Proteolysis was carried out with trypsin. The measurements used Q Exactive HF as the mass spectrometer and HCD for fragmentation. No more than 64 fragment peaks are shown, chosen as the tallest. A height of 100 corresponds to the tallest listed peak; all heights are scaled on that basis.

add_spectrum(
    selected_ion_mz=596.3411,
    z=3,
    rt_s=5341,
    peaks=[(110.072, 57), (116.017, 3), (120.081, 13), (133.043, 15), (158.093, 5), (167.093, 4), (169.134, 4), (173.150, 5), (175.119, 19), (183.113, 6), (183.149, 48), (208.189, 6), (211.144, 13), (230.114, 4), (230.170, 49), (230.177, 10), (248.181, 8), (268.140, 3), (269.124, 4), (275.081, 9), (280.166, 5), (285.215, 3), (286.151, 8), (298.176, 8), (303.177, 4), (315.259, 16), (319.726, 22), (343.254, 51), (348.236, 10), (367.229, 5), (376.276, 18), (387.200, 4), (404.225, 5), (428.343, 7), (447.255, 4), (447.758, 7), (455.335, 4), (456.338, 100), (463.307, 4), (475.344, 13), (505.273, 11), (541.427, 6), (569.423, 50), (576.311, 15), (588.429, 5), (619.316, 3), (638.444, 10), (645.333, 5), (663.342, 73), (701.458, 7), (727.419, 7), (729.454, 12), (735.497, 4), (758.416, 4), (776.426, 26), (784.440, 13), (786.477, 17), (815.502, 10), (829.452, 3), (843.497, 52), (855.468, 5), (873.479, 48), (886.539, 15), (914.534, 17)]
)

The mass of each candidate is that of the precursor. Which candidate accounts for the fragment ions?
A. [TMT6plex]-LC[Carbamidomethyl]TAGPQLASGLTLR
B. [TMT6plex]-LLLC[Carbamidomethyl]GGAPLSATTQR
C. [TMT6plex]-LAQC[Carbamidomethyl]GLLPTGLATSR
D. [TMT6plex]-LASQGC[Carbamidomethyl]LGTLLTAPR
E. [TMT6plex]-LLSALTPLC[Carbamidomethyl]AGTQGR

The answer is B.

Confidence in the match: very strong
Peak assignments:
y1	175.119
y2	303.177
y3	404.225
y4	505.273
y5	576.311
y6	663.342
y7	776.426
y8	873.479
b1	343.254
b2	456.338
b3	569.423
b4	729.454
b5	786.477
b6	843.497
b7	914.534
y1-NH3	158.093
y2-NH3	286.151
y3-NH3	387.200
y6-H2O	645.333
y7-H2O	758.416
y8-H2O	855.468
a1	315.259
a2	428.343
a3	541.427
a4	701.458
a6	815.502
a7	886.539
int PL-CO	183.149
int PL	211.144
int TQ	230.114
int C[Carbamidomethyl]GG	275.081
int PLS-H2O	280.166
int PLS	298.176
imm. C(cam)	133.043
tag ion	230.170